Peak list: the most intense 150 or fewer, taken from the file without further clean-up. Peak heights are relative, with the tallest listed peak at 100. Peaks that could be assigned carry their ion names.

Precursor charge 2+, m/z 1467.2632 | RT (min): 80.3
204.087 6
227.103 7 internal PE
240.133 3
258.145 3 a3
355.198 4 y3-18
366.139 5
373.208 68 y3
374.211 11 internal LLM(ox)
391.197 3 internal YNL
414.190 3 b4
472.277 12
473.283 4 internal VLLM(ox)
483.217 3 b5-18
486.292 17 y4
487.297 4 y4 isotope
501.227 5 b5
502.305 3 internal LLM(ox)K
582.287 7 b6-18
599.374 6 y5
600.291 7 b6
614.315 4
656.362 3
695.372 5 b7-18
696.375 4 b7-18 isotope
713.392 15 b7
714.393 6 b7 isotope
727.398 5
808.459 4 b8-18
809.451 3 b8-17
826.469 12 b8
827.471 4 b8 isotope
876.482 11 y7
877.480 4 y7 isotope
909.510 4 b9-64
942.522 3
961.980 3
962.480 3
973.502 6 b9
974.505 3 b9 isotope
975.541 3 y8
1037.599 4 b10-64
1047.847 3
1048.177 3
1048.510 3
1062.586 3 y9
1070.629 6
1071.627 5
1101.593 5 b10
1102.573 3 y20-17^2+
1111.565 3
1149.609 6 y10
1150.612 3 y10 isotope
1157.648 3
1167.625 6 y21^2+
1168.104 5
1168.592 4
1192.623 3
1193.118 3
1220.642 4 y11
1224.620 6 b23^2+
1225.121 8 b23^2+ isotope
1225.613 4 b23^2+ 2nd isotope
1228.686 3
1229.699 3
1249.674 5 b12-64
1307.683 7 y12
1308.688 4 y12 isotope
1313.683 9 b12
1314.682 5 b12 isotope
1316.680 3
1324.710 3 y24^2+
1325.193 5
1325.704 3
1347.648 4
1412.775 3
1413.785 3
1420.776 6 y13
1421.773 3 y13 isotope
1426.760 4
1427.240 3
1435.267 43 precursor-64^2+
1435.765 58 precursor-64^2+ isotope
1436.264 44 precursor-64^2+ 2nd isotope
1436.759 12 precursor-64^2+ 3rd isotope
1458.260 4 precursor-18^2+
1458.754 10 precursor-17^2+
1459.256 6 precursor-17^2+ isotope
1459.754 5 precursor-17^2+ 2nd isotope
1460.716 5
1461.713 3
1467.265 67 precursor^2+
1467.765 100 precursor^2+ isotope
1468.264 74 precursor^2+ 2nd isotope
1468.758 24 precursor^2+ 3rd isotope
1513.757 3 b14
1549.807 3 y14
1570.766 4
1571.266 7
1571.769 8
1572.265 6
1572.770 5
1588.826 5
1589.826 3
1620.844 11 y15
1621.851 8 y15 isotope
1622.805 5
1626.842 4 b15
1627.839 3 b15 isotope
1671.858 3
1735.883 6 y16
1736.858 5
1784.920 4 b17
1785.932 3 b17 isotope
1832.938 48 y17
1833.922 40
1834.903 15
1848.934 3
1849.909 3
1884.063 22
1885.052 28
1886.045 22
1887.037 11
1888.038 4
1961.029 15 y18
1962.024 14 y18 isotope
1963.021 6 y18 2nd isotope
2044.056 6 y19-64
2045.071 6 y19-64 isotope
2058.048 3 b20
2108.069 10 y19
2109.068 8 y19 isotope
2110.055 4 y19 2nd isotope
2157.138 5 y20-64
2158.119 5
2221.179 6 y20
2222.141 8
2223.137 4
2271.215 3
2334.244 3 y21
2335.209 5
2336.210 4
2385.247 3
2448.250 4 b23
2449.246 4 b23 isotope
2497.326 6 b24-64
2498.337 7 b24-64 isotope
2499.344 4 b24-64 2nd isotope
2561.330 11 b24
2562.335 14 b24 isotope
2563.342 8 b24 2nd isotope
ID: AVDQSVLLM(ox)KPDAELSASSVYNLLPEK
Est. probability: 99%
Next best: -
Modified residues: oxidation on M9
Formula: C129H213N31O44S
Calculated monoisotopic mass: 2932.5103 Da
Share of listed intensity explained: 74%
Bonds covered: 21 of 26
From protein: Alpha-2-macroglobulin (A2M, P01023)
Location: 599-625
Protein's organism: Homo sapiens
Observed mass: 2932.512 Da

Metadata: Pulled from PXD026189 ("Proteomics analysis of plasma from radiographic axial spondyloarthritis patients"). The sample analysed here came from Homo sapiens. Experimental condition: material: depleted plasma; treatment: adalimumab; clinical group: axial spondyloarthritis, non-responder. The sample was digested using trypsin. Spectrometer: Q Exactive HF.